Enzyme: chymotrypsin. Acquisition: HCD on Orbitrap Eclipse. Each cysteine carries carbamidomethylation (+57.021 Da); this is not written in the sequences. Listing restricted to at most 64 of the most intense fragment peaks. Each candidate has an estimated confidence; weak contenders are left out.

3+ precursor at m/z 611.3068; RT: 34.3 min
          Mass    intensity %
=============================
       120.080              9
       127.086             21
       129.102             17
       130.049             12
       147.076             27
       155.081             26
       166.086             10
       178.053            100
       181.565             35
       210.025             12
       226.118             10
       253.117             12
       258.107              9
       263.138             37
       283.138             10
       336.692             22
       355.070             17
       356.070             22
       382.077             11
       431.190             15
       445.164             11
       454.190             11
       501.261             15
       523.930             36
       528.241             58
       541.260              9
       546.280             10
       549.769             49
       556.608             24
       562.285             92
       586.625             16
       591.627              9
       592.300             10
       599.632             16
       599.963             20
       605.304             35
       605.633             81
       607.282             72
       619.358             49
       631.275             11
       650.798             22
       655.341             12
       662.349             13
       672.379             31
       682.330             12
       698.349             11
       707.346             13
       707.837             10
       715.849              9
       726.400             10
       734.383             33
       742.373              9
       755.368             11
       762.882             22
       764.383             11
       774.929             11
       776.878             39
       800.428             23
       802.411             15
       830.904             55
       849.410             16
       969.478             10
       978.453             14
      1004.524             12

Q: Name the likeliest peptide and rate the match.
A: GPGTRSAAREDDSIRPF
Probability correct: 0.99

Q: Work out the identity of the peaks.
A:
  120.08 immonium F
  127.09 a2
  155.08 b2
  166.09 y1
  263.14 y2
  541.26 b11-NH3++
  549.77 b11++
  592.30 y16+++
  605.30 precursor-H2O+++
  605.63 precursor-NH3+++
  607.28 b12++
  619.36 y5
  650.80 b13++
  682.33 y12++
  698.35 b8
  707.35 b14++
  734.38 y6
  776.88 b15-NH3++
  830.90 y15-NH3++
  849.41 y7
  978.45 y8